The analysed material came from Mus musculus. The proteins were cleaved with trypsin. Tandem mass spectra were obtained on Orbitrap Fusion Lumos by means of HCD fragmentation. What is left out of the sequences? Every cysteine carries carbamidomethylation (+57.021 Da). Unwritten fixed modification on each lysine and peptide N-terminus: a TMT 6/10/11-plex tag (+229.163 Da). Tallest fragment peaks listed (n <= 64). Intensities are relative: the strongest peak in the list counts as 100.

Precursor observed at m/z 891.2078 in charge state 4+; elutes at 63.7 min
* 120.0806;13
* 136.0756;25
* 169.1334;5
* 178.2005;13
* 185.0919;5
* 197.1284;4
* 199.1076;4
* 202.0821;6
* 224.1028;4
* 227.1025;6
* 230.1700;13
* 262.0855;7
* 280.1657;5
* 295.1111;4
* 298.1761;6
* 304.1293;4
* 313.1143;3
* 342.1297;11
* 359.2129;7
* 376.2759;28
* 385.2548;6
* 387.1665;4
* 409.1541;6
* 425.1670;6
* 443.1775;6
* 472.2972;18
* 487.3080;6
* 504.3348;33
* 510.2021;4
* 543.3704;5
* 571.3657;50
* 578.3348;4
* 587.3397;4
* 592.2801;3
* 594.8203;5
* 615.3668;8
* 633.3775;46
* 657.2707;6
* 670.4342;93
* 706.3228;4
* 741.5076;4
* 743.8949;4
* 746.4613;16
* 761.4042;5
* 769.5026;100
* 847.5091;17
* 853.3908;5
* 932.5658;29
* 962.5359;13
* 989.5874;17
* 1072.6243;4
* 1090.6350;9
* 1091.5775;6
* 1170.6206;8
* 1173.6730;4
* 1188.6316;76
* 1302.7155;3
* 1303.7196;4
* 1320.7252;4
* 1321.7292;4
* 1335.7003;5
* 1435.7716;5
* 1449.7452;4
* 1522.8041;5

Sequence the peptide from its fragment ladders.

For the precursor at m/z 891.2078 in charge state 4+, the neutral mass is 3560.802 Da.

Start at 19.018 (water plus a proton) and follow the y series from the C-terminus:
y1 376.2759: +357.2581 = K(+229.16)
y2 504.3348: +128.0589 = Q
y3 633.3775: +129.0427 = E
y4 746.4613: +113.0838 = L/I
y5 847.5091: +101.0478 = T
y6 962.5359: +115.0268 = D
y7 1091.5775: +129.0416 = E
y8 1188.6316: +97.0541 = P
y9 1335.7003: +147.0687 = F
y10 1449.7452: +114.0449 = N
From the end of the y ladder to the whole peptide (MH+): 2112.06 = a gap (residues unknown)

From a start of one proton (1.007), the b ions read from the N-terminal end:
b1 359.2129: +358.2056 = E with the terminal +229.16
b2 472.2972: +113.0843 = L/I
b3 571.3657: +99.0685 = V
b4 670.4342: +99.0685 = V
b5 769.5026: +99.0684 = V
b6 932.5658: +163.0632 = Y
b7 989.5874: +57.0216 = G
b8 1090.6350: +101.0476 = T
b10 1320.7252: +230.0902 = a gap consistent with E + T, or M + V

Across the two ladders, b 1320.7252 to the complement of y 1449.7452: 792.35 = a gap (residues unknown)

These singly charged ions give only part of the sequence: ELVVVYGT[230.0902][792.35]NFPEDTLEQK. Each L may be isoleucine.

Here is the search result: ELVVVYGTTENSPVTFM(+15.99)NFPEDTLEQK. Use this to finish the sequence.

230.0902: TE, 230.090 by calculation
792.35: NSPVTFM(+15.99), 792.348 by calculation
Whole peptide: calculated 3560.800 Da, measured 3560.802.

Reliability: near certain, 99%
Marked peaks: 769.50: b5+; 670.43: b4+; 1188.63: y8+; 571.37: b3+; 633.38: y3+; 504.33: y2+; 932.57: b6+; 376.28: y1+; 136.08: immonium Y; 472.30: b2+; 989.59: b7+; 847.51: y5+; 746.46: y4+; 230.17: intact tag; 962.54: y6+; 120.08: immonium F; 342.13: internal-PED; 1090.64: b8+; 1170.62: y8-H2O+; 615.37: y3-H2O+; 359.21: b1+; 262.09: internal-M(+15.99)N; 443.18: internal-PEDT; 1091.58: y7+; 409.15: internal-FM(+15.99)N; 298.18: internal-PVT; 487.31: y2-NH3+; 202.08: internal-NS; 227.10: internal-PE; 280.17: internal-PVT-H2O; 1335.70: y9+; 594.82: y8++; 169.13: internal-PV-CO; 185.09: internal-SP; 543.37: a3+; 1173.67: b9-H2O+; 199.11: internal-PE-CO; 1449.75: y10+; 197.13: internal-PV; 1321.73: b10+ M+1; 510.20: internal-TFM(+15.99)N; 1320.73: b10+; 706.32: internal-PVTFM(+15.99)N; 741.51: a5+; 295.11: internal-FM(+15.99); 1072.62: b8-H2O+; 1303.72: b10-H2O+ M+1; 592.28: internal-PVTFM(+15.99); 1302.72: b10-H2O+